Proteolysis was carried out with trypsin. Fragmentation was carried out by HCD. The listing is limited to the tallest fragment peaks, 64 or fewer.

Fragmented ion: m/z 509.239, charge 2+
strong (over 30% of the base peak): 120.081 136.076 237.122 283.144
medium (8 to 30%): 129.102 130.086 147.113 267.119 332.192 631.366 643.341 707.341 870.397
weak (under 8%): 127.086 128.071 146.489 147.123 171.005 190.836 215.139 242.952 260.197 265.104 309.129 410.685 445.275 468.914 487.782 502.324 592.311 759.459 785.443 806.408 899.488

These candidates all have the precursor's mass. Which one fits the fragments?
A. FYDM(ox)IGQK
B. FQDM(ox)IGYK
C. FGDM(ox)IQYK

Answer A: FYDM(ox)IGQK. Number of matched b and y ions: 6 for A, 2 for B and 2 for C.

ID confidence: secure
Ion assignments: 120.081 -> imm. F, 129.102 -> y1-H2O, 130.086 -> y1-NH3, 136.076 -> imm. Y, 147.113 -> y1, 283.144 -> a2, 332.192 -> y3, 445.275 -> y4, 592.311 -> y5, 643.341 -> y6-CH4SO, 707.341 -> y6, 806.408 -> y7-CH4SO, 870.397 -> y7